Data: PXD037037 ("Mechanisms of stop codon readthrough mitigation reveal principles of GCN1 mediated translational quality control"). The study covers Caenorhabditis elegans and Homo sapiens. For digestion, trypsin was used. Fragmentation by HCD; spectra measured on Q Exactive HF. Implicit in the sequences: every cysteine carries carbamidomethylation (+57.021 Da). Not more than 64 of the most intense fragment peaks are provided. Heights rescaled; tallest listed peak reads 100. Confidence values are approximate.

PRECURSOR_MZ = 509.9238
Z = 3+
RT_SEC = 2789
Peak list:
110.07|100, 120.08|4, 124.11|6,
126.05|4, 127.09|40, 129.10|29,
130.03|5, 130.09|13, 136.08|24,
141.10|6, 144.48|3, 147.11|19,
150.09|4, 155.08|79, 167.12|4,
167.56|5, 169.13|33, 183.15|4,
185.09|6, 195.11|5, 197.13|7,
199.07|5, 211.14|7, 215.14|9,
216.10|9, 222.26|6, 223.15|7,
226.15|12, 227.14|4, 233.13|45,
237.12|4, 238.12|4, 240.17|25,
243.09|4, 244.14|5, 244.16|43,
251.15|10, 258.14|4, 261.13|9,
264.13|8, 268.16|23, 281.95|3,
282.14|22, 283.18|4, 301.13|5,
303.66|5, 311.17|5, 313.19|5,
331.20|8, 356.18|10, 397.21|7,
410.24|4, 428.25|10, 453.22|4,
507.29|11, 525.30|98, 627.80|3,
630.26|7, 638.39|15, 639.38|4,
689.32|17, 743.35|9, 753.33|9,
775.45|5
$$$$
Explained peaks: 110.07 is immonium H, 129.10 is y1-18, 130.09 is y1-17, 136.08 is immonium Y, 147.11 is y1, 167.12 is PP-28 internal, 183.15 is LP-28 internal, 185.09 is PS internal, 195.11 is PP internal, 197.13 is b2-64, 211.14 is LP internal, 216.10 is NT internal, 223.15 is HL-28 internal, 226.15 is y2-18, 227.14 is y2-17, 233.13 is a2, 244.16 is y2, 251.15 is HL internal, 261.13 is b2, 264.13 is PPS-18 internal, 282.14 is PPS internal, 301.13 is YH internal, 311.17 is b3-64, 313.19 is y3-18, 331.20 is y3, 410.24 is y4-18, 428.25 is y4, 507.29 is y5-18, 525.30 is y5, 638.39 is y6, 689.32 is b6-64, 753.33 is b6, 775.45 is y7
Proposed peptide: M(+15.99)LNTNYHLPPSPK (confidence 99%)
Molecular formula: C68H106N18O20S; Error: -3.6 ppm; Species: Homo sapiens; Measured neutral mass: 1526.750 Da